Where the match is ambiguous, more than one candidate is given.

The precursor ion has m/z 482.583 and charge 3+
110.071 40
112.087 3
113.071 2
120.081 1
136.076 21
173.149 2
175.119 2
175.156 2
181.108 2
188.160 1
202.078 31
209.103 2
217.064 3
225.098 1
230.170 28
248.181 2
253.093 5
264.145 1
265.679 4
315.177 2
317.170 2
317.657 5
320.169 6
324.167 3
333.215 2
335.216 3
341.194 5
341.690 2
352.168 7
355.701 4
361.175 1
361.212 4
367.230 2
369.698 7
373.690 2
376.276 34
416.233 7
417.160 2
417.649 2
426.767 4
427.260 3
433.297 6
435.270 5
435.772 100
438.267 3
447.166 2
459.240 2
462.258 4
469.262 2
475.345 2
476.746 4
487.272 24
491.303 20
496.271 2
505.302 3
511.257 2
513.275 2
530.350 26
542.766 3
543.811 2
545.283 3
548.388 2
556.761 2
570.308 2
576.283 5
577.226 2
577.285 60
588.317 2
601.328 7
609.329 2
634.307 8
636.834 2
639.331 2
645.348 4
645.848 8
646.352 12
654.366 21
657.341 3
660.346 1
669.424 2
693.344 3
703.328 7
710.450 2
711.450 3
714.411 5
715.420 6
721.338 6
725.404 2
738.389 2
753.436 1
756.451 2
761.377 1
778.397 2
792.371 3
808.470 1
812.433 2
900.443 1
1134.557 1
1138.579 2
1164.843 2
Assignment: (+229.16)-GEAM(+15.99)SAYDK(+229.16) (0.99)
Mods: a TMT 6/10/11-plex tag on the N-terminus, oxidation on M4 and a TMT 6/10/11-plex tag on K9
Share of listed intensity explained: 28%
Backbone bonds with an ion: 7 of 8
Observed mass: 1444.727 Da
Residues the ladder does not order: G1-E2
Marked peaks:
  376.276 y1
  230.170 cleaved tag
  487.272 b3
  136.076 imm(Y)
  654.366 y3
  491.303 y2
  634.307 b4
  416.233 b2
  703.328 b5-H2O
  721.338 b5
  792.371 b6
  693.344 a5
  657.341 b5-CH4SO
  812.433 y5
  570.308 b4-CH4SO
  469.262 b3-H2O
  725.404 y4

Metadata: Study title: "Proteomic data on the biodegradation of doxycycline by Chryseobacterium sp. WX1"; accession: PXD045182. In terms of species, the sample is from Chryseobacterium sp. P567. Conditions of this sample: strain: WX1; material: cells; time: 24 h; medium: doxycycline degradation medium. The protein sample was treated with trypsin for digestion. How were the spectra acquired? On Orbitrap Exploris 480, using HCD.